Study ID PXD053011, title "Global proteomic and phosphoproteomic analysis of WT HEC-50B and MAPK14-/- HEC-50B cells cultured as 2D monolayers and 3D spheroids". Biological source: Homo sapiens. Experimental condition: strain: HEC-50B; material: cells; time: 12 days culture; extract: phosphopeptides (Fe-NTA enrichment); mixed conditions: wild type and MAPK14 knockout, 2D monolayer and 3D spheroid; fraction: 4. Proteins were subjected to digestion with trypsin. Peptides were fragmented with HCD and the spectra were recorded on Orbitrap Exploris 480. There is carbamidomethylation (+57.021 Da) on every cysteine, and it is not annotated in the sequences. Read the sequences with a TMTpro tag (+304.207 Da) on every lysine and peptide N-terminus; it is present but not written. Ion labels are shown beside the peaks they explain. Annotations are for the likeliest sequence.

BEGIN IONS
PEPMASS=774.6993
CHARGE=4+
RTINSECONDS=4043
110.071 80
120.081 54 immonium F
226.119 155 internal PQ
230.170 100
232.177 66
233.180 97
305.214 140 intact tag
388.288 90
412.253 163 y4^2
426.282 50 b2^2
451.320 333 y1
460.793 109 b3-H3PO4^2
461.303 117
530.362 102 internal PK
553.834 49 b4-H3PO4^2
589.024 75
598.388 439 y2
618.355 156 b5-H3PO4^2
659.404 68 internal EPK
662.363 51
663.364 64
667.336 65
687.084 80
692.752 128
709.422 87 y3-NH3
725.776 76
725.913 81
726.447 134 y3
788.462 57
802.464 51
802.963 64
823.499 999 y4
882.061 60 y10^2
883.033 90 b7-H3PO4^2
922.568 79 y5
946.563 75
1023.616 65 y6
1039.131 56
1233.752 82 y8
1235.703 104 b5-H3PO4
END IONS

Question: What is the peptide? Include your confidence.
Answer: KNS(ph)WEPKPITVPQFK
Posterior probability: 0.99

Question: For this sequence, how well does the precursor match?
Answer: theoretical_mz=774.7004; error=-1.5 ppm.

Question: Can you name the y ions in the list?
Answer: y1, y2, y3, y4, y5, y6, y8 and y10.